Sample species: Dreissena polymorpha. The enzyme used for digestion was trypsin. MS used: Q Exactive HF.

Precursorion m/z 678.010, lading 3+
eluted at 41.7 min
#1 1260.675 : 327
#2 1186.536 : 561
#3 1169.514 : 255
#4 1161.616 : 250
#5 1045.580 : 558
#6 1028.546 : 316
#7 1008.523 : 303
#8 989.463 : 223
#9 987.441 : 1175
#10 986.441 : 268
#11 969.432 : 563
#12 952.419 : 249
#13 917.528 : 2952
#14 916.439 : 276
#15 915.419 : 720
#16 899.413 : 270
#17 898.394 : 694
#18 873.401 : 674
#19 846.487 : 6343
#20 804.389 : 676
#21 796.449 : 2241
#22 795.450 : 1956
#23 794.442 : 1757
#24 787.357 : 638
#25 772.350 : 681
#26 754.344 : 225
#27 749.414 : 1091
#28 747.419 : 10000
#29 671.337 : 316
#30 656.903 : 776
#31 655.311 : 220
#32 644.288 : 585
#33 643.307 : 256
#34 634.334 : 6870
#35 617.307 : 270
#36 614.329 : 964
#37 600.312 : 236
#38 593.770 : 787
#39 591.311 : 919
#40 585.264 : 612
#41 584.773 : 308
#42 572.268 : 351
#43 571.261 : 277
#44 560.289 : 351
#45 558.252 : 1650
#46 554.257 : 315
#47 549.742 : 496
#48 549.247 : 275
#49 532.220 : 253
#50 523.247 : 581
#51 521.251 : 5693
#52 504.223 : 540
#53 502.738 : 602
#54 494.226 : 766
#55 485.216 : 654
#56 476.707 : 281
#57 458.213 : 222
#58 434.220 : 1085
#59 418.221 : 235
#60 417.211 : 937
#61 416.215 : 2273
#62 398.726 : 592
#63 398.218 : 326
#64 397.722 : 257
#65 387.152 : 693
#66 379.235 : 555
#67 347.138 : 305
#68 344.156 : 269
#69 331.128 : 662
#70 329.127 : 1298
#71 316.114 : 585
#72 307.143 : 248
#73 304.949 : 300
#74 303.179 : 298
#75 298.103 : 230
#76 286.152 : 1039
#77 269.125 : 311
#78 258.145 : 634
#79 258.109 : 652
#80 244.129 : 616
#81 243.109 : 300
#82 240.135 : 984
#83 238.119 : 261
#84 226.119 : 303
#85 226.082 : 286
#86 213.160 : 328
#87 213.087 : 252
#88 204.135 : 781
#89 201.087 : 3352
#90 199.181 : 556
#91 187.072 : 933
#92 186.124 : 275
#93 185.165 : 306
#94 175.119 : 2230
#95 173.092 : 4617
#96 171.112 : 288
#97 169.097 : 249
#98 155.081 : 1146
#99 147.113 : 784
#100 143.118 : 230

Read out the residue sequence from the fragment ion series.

Converting the precursor at m/z 678.010 (3+) to neutral mass gives 2031.008 Da.

y series, C-terminal end first, starting from the mass of water plus a proton (19.018):
y1 175.119: +156.101 = R
y2 303.179: +128.060 = Q
y3 434.220: +131.041 = M
y4 521.251: +87.031 = S
y5 634.334: +113.083 = L/I
y6 747.419: +113.085 = L/I
y7 846.487: +99.068 = V
y8 917.528: +71.041 = A
y9 1045.580: +128.052 = Q
y11 1260.675: +215.095 = a gap, perhaps N + T, or Q + S
Subtracting the last y ion from MH+: 771.34 = a gap that this step does not resolve

b fragments, read from the N-terminus, starting with one proton (1.007):
b2 201.087: +200.080 = a gap, perhaps A + E
b3 258.109: +57.022 = G
b4 387.152: +129.043 = E
b6 644.288: +257.136 = a gap, perhaps A + W, or E + K, or R + T
b7 772.350: +128.062 = Q
b8 873.401: +101.051 = T
b9 987.441: +114.040 = N
b11 1186.536: +199.095 = a gap, perhaps A + Q

Putting the steps together: [gap 200.080]GE[gap 257.136]QTNQAVLLSMQR. This is not a full sequence. I and L are not distinguished.

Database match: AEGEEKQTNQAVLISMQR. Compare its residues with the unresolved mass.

200.080: AE, 200.080 by calculation
257.136: EK, 257.138 by calculation
The whole peptide comes to 2031.006 Da, against 2031.008 measured.

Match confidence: 99%
Annotation:
y6	747.419
y5	634.334
y7	846.487
y4	521.251
a2	173.092
b2	201.087
y8	917.528
y1	175.119
b10^2+	558.252
int SMQ-18	329.127
b9	987.441
y3	434.220
y2-17	286.152
int EK-18	240.135
int EG	187.072
b11^2+	593.770
b9^2+	494.226
b4	387.152
b7	772.350
b8	873.401
b9-18^2+	485.216
b3	258.109
int EK	258.145
b11-17^2+	585.264
b6	644.288
int EGE	316.114
b9-18	969.432
b11	1186.536
y9	1045.580
y4-17	504.223
b10-17^2+	549.742
int VL	213.160
y11	1260.675
y9-17	1028.546
b11-18^2+	584.773
int VL-28	185.165
int SMQ	347.138
int NQ	243.109
y2	303.179
int AV	171.112
b10-18^2+	549.247
y5-17	617.307
int QTN	344.156
b12^2+	643.307
b11-17	1169.514
int AV-28	143.118
int EGE-18	298.103
b7-18	754.344